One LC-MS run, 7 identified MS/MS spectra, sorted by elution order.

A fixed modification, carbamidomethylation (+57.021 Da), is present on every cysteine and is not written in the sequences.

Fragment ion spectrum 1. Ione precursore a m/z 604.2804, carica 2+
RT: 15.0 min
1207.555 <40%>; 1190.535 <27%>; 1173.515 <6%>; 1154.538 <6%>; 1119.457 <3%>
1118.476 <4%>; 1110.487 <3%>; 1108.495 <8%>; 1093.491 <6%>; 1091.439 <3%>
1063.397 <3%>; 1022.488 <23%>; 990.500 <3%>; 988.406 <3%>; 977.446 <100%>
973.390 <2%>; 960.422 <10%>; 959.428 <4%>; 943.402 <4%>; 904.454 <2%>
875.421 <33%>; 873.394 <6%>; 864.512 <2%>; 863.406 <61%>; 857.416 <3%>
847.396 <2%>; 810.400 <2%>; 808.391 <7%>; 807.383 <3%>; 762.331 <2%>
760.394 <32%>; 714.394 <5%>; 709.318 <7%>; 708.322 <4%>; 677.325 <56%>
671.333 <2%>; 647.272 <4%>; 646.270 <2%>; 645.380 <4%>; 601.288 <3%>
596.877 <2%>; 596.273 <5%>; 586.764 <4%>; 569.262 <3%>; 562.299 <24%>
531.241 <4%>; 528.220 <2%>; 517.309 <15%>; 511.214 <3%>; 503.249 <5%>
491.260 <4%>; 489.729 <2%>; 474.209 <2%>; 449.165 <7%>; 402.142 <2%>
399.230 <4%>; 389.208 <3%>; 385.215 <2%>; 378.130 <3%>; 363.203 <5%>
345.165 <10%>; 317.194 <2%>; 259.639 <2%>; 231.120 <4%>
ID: VMNWDAQTSR - secure
Precursor error: +0.9 ppm
Bond coverage: 7 of 9
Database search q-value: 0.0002
Precursor neutral mass: 1206.546 Da
Peaks accounted for: 363.20 is y3+ | 491.26 is y4+ | 562.30 is y5+ | 677.33 is y6+ | 863.41 is y7+ | 977.45 is y8+ | 1108.50 is y9+ | 231.12 is b2+ | 345.17 is b3+ | 531.24 is b4+ | 646.27 is b5+ | 959.43 is y8-H2O+ | 960.42 is y8-NH3+ | 503.25 is a4+ | 1207.56 is parent+

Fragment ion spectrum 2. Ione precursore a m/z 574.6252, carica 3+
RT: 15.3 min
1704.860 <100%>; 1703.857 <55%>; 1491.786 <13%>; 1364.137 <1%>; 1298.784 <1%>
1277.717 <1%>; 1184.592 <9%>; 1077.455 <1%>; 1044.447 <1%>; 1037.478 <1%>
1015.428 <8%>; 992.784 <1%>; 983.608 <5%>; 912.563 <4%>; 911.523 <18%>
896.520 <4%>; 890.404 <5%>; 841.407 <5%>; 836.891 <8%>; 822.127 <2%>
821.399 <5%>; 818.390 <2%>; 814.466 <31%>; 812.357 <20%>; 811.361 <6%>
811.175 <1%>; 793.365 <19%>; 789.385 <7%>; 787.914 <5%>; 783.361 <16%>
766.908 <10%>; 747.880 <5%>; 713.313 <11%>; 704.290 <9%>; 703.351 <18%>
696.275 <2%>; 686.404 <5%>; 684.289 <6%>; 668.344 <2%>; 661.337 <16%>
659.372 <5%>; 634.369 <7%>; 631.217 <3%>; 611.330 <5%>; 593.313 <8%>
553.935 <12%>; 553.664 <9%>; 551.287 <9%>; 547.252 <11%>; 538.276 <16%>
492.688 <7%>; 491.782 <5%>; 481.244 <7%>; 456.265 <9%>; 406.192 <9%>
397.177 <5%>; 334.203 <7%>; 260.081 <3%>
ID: ETVAHSDAPFVNHLGK - probable
Precursor error: +0.3 ppm
Bond coverage: 7 of 15
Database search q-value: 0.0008
Precursor neutral mass: 1720.854 Da
Peaks accounted for: 334.20 is y6++ | 814.47 is y7+ | 911.52 is y8+ | 456.27 is y8++ | 491.78 is y9++ | 1184.59 is y11+ | 661.34 is y12++ | 1491.79 is y14+ | 538.28 is b5+ | 811.36 is b8+ | 406.19 is b8++ | 551.29 is y5-NH3+ | 787.91 is y15-H2O++ | 793.37 is b8-H2O+ | 397.18 is b8-H2O++ | 890.40 is b9-H2O+ | 1037.48 is b10-H2O+

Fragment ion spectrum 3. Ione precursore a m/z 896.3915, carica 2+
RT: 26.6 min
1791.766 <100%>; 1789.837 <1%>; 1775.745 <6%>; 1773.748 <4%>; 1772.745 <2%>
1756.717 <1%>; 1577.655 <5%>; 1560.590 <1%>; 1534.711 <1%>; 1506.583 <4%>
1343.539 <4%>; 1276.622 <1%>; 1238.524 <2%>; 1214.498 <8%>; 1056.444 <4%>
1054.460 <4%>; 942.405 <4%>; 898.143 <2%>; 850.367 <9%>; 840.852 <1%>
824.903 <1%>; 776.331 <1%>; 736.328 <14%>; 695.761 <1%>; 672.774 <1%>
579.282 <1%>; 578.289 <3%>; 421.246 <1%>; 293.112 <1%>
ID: LTAYECGFNPYDDAR - secure
Precursor error: +6.4 ppm
Bond coverage: 7 of 14
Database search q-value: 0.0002
Precursor neutral mass: 1790.768 Da
Peaks accounted for: 736.33 is y6+ | 850.37 is y7+ | 1054.46 is y9+ | 1214.50 is y10+ | 1343.54 is y11+ | 1506.58 is y12+ | 1577.66 is y13+ | 578.29 is b5+ | 942.41 is b8+ | 1056.44 is b9+ | 1560.59 is y13-NH3+ | 1791.77 is parent+

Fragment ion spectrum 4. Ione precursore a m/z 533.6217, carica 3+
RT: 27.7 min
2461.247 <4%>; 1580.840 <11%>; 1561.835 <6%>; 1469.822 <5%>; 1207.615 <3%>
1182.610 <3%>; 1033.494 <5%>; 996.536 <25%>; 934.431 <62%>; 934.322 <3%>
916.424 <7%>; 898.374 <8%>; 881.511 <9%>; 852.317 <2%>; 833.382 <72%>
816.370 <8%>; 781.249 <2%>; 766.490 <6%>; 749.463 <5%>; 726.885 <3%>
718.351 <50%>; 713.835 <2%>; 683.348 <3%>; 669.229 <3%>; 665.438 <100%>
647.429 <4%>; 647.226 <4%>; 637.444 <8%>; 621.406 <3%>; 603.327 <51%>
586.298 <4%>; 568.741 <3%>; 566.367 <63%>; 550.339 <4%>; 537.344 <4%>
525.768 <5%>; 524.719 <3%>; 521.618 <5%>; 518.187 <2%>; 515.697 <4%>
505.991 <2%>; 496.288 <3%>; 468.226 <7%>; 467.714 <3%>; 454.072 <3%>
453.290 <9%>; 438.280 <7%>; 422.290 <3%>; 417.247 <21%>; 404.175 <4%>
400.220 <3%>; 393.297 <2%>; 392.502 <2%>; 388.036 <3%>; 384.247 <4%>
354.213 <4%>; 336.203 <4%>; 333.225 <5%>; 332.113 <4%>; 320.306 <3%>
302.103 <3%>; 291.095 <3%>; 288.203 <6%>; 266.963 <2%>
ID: KPQVLVTDDWELR - secure
Precursor error: -2.0 ppm
Bond coverage: 9 of 12
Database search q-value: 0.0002
Precursor neutral mass: 1597.843 Da
Peaks accounted for: 288.20 is y2+ | 417.25 is y3+ | 603.33 is y4+ | 718.35 is y5+ | 833.38 is y6+ | 934.43 is y7+ | 467.71 is y7++ | 1033.49 is y8+ | 354.21 is b3+ | 453.29 is b4+ | 566.37 is b5+ | 665.44 is b6+ | 333.23 is b6++ | 766.49 is b7+ | 881.51 is b8+ | 996.54 is b9+ | 1182.61 is b10+ | 400.22 is y3-NH3+ | 586.30 is y4-NH3+ | 916.42 is y7-H2O+ | 726.89 is y12-H2O++ | 336.20 is b3-H2O+ | 647.43 is b6-H2O+ | 749.46 is b7-NH3+ | 637.44 is a6+ | 518.19 is int(TDDW) | 537.34 is int(PQVLV)

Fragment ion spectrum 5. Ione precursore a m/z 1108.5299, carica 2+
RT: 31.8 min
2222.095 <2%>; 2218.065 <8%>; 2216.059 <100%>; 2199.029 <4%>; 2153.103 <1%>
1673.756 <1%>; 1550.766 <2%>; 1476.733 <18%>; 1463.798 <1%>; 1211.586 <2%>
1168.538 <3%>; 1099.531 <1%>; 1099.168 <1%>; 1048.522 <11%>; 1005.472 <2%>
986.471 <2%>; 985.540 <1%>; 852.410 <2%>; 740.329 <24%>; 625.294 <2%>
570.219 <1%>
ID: AVYGSFDPPAYPVGNM[Oxidation]VYPR - probable
Precursor error: +2.0 ppm
Bond coverage: 5 of 19
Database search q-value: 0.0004
Precursor neutral mass: 2215.045 Da
Peaks accounted for: 852.41 is y7+ | 1048.52 is y9+ | 1211.59 is y10+ | 1476.73 is y13+ | 625.29 is b6+ | 740.33 is b7+ | 1005.47 is b10+ | 1168.54 is b11+ | 1099.53 is parent-H2O++ | 2216.06 is parent+

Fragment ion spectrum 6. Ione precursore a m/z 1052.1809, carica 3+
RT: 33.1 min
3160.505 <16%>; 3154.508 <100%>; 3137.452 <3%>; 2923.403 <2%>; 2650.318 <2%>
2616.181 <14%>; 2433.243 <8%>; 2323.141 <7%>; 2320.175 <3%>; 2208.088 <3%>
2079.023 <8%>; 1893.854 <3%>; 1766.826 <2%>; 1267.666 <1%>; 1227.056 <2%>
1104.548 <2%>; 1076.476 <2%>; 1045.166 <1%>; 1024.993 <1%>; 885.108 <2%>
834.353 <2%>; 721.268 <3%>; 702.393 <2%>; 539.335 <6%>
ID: SGDACMVILEPSKPM[Oxidation]TVESFQEYPPLGR - probable
Precursor error: +12.3 ppm
Bond coverage: 9 of 27
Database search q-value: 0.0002
Precursor neutral mass: 3153.521 Da
Peaks accounted for: 539.34 is y5+ | 702.39 is y6+ | 1766.83 is y15+ | 2079.02 is y18+ | 2208.09 is y19+ | 1104.55 is y19++ | 721.27 is b7+ | 834.35 is b8+ | 1076.48 is b10+ | 1024.99 is b19++ | 1227.06 is b22++ | 2616.18 is b23+ | 2923.40 is b26+ | 3154.51 is parent+

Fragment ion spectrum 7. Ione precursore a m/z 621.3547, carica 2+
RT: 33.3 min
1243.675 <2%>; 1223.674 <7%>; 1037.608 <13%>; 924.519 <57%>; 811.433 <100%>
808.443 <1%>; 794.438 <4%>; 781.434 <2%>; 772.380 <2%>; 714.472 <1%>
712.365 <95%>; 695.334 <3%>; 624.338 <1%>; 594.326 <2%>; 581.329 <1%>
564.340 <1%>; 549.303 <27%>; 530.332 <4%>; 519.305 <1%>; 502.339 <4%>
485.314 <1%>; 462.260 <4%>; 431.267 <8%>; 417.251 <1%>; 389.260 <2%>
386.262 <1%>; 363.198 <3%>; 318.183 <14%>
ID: GFLLVYSVTSR - secure
Precursor error: +10.7 ppm
Bond coverage: 6 of 10
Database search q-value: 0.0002
Precursor neutral mass: 1240.695 Da
Peaks accounted for: 363.20 is y3+ | 549.30 is y5+ | 712.37 is y6+ | 811.43 is y7+ | 924.52 is y8+ | 1037.61 is y9+ | 519.31 is y9++ | 318.18 is b3+ | 431.27 is b4+ | 530.33 is b5+ | 695.33 is y6-NH3+ | 502.34 is a5+

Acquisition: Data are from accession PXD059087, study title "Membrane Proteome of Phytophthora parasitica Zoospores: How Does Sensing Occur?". The sample was obtained from Phytophthora nicotianae. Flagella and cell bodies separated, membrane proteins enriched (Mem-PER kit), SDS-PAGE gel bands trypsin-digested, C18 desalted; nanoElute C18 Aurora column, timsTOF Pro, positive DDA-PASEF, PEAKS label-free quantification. Conditions of this sample: material: zoospore flagella membrane fraction; time: zoospore stage; medium: V8 liquid medium, then 2% water agar for 7 days, zoospores released in water; extract: membrane-enriched (Mem-PER), SDS-PAGE gel band in-gel tryptic digest. Cleavage enzyme: trypsin. Spectrometer: timsTOF Pro.